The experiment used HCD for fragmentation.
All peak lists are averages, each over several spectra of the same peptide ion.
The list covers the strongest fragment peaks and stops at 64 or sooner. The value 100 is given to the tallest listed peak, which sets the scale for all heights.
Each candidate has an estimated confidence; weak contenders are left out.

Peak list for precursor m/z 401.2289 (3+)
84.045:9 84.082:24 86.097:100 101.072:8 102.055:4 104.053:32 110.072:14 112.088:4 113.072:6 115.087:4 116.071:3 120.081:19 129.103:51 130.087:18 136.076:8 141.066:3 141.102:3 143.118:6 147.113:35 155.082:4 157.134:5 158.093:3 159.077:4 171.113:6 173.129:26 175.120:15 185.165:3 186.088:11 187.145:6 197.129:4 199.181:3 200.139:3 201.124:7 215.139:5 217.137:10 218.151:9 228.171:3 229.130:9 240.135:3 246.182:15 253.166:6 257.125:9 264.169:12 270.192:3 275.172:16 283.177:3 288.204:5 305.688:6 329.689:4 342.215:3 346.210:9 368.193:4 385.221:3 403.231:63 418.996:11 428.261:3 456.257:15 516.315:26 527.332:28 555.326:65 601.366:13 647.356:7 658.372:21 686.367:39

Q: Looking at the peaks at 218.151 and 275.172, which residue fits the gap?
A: Spacing 57.021 -> glycine (G), residue mass 57.021.

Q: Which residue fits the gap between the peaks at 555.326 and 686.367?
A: Taking the difference yields 131.041, in agreement with methionine (M), residue mass 131.040.

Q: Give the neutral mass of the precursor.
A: 1200.665 Da, from (m/z − 1.00728) × 3.

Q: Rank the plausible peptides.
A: IREGVMIGAGAK
Certainty: confident, 99%

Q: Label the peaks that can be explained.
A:
| m/z | ion |
|---|---|
| 84.045 | immonium E-H2O |
| 84.082 | immonium K-NH3 |
| 86.097 | immonium L/I |
| 102.055 | immonium E |
| 104.053 | immonium M |
| 112.088 | immonium R-NH3 |
| 129.103 | y1-H2O+ |
| 130.087 | y1-NH3+ |
| 143.118 | internal-IG-CO |
| 147.113 | y1+ |
| 171.113 | internal-IG |
| 186.088 | internal-GAG |
| 200.139 | y2-H2O+ |
| 201.124 | y2-NH3+ |
| 218.151 | y2+ |
| 253.166 | b2-NH3+ |
| 257.125 | internal-GAGA |
| 270.192 | b2+ |
| 275.172 | y3+ |
| 346.210 | y4+ |
| 403.231 | y5+ |
| 428.261 | a4+ |
| 456.257 | b4+ |
| 516.315 | y6+ |
| 527.332 | a5+ |
| 555.326 | b5+ |
| 647.356 | y7+ |
| 658.372 | a6+ |
| 686.367 | b6+ |

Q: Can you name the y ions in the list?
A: y1, y2, y3, y4, y5, y6 and y7.